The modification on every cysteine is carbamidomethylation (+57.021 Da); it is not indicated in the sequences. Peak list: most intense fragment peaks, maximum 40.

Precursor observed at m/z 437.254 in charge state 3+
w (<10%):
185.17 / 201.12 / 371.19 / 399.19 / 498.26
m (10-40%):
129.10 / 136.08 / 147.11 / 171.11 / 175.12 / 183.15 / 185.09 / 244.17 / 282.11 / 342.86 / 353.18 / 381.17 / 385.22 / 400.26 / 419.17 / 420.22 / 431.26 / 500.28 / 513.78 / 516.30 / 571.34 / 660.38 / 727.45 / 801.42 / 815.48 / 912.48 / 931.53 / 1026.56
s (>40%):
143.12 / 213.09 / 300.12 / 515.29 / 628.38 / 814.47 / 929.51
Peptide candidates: {"GILPDSVIDRPK": "high, 99%"}
PTMs: none; Monoisotopic mass: 1308.7402 Da; Explained intensity: 72%; Order not fixed by the main ion series: G1-I2
Explained peaks: 143.12 = a2; 929.51 = y8; 628.38 = y5; 814.47 = y7; 213.09 = internal-PD; 515.29 = y4; 300.12 = internal-PDS; 171.11 = b2; 513.78 = y9^2; 727.45 = y6; 400.26 = y3; 185.09 = internal-PD-CO; 244.17 = y2; 147.11 = y1; 129.10 = y1-H2O; 1026.56 = y9; 282.11 = internal-PDS-H2O; 912.48 = y8-NH3; 498.26 = y4-NH3; 399.19 = internal-PDSV

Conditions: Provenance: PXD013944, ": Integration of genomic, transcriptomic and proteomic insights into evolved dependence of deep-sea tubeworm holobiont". Experimental condition: organism: Paraescarpia echinospica with endosymbiont; material: trophosome; setting: deep-sea cold seep. Enzyme used for proteolysis: trypsin. The measurements were made on LTQ Orbitrap.